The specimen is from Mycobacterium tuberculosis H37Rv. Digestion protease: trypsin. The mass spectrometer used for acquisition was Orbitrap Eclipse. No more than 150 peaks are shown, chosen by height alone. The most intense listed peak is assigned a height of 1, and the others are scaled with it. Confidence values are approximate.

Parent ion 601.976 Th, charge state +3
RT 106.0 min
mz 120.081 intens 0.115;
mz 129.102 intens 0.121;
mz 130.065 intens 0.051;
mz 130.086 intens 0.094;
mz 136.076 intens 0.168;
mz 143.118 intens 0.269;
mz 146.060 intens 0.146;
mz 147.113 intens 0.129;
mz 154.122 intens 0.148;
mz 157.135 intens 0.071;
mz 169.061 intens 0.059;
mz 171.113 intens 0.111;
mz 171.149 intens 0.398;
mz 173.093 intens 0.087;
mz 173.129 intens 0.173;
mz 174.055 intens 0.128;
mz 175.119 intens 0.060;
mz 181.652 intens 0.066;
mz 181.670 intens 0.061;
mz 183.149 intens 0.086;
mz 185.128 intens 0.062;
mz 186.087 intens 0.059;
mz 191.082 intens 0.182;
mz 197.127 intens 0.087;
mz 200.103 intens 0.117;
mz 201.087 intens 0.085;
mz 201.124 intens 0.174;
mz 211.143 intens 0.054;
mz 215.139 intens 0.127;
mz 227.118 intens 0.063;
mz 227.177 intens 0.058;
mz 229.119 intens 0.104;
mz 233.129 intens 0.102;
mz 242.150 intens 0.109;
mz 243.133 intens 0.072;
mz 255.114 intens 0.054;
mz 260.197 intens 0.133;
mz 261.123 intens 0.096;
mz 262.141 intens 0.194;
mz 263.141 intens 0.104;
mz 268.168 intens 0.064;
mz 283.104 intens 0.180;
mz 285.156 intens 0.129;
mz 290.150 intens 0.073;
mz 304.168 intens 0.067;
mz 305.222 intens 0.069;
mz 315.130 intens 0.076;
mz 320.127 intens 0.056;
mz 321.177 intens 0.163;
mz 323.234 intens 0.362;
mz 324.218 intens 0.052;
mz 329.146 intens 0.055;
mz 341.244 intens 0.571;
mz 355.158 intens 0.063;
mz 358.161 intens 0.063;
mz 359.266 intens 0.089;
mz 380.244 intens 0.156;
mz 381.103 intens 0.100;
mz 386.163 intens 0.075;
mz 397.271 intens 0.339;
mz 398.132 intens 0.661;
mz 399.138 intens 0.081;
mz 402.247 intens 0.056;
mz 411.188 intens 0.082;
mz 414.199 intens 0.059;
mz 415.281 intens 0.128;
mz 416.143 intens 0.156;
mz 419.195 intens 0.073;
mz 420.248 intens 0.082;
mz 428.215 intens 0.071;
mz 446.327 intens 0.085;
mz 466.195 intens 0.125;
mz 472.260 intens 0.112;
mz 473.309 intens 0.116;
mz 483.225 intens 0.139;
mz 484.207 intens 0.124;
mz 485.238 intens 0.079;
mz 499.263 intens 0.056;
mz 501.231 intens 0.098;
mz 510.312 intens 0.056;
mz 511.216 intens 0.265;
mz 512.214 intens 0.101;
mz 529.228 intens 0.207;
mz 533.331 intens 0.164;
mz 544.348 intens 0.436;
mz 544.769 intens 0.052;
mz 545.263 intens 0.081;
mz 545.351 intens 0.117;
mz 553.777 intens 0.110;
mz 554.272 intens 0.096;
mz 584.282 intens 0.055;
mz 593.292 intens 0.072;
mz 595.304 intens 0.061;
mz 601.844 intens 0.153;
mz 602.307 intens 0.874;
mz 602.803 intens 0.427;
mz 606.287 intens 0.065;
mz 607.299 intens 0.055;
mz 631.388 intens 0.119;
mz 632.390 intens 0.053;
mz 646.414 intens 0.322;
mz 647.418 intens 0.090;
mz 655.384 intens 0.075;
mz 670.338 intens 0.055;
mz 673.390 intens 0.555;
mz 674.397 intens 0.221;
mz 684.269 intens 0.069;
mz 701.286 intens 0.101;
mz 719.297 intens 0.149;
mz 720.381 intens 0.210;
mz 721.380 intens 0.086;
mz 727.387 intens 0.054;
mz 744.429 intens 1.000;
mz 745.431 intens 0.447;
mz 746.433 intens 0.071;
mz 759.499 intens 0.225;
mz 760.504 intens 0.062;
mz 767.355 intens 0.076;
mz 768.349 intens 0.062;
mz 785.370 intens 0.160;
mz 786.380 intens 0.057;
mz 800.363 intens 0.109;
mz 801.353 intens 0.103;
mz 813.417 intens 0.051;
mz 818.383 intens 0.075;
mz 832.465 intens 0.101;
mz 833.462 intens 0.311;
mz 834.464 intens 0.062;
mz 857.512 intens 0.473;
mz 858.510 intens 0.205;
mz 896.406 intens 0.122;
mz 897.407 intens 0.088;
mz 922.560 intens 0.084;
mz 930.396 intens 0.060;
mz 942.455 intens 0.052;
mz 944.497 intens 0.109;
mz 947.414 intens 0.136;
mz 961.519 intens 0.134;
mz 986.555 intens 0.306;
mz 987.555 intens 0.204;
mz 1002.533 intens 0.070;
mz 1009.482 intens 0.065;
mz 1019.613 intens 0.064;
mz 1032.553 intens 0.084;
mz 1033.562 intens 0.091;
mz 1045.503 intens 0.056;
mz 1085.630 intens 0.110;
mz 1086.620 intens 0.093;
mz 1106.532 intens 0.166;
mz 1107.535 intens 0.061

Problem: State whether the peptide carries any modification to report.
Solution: The answer is yes: oxidation to kynurenine on W6.

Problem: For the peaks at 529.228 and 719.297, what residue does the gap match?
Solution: Spacing 190.069 -> tryptophan (W) with oxidation to kynurenine, residue mass 190.074.

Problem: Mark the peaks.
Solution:
744.429,y7
398.132,b4-H2O
673.390,y6
857.512,y8
745.431,y7 M+1
544.348,y5
986.555,y9
511.216,b5-H2O
674.397,y6 M+1
529.228,b5
858.510,y8 M+1
987.555,y9 M+1
283.104,b3-H2O
416.143,b4
719.297,b6
947.414,b8
260.197,y2
285.156,internal-ANV
147.113,y1
129.102,y1-H2O
545.351,y5 M+1
473.309,y4
1085.630,y10
800.363,b7-H2O
701.286,b6-H2O
501.231,a5
130.086,y1-NH3
359.266,y3
399.138,b4-H2O M+1
315.130,internal-EAN
655.384,y6-H2O
419.195,internal-DLW[Trp->Kynurenin]
746.433,y7 M+2
930.396,b8-NH3
414.199,internal-EANV
169.061,b2-H2O

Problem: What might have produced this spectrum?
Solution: EGNDLW[Trp->Kynurenin]VELAEANVLK 0.90

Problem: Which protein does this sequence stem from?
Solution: ATP synthase subunit beta (atpD, P9WPU5), residues 207 to 222.

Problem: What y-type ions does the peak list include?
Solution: y1, y2, y3, y4, y5, y6, y7, y8, y9 and y10.

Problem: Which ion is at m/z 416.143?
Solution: At m/z 416.143: b4, corresponding to the first 4 residues (EGND), charge 1+.